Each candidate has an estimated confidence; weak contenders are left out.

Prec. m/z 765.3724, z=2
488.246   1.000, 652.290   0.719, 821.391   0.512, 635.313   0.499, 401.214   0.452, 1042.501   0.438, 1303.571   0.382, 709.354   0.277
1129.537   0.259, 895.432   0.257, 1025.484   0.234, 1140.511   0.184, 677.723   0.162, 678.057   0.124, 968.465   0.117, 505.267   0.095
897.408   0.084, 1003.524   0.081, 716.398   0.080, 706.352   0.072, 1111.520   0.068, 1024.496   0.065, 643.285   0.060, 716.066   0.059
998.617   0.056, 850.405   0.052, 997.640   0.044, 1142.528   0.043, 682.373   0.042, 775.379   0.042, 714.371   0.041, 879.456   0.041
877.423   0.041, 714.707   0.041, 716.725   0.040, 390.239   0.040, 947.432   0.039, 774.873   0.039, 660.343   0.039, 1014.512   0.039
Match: LIYN(deam)GFWFSPER, probability 0.99
Mods: deamidation on N4
Calculated monoisotopic mass: 1528.7351 Da
Mass error: -3.1 ppm
Share of listed intensity explained: 82%
Precursor neutral mass: 1528.730 Da
Matched peaks:
488.246   1.000 [y4], 652.290   0.719 [y10^2], 821.391   0.512 [y6], 635.313   0.499 [y5], 401.214   0.452 [y3], 1042.501   0.438 [b8], 1303.571   0.382 [y10], 709.354   0.277 [b6]
1129.537   0.259 [b9], 895.432   0.257 [b7], 1025.484   0.234 [y8], 1140.511   0.184 [y9], 677.723   0.162 [none], 678.057   0.124 [none], 968.465   0.117 [y7], 505.267   0.095 [b4]
897.408   0.084 [none], 1003.524   0.081 [none], 716.398   0.080 [none], 706.352   0.072 [none], 1111.520   0.068 [b9-18], 1024.496   0.065 [b8-18], 643.285   0.060 [y10-18^2], 716.066   0.059 [none]
998.617   0.056 [none], 850.405   0.052 [none], 997.640   0.044 [none], 1142.528   0.043 [none], 682.373   0.042 [none], 775.379   0.042 [none], 714.371   0.041 [none], 879.456   0.041 [none]
877.423   0.041 [b7-18], 714.707   0.041 [none], 716.725   0.040 [none], 390.239   0.040 [b3], 947.432   0.039 [none], 774.873   0.039 [none], 660.343   0.039 [none], 1014.512   0.039 [a8]

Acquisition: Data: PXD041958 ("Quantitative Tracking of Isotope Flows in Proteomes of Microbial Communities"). The enzyme used for digestion was trypsin. Spectra were recorded on LTQ Orbitrap Velos using CID fragmentation.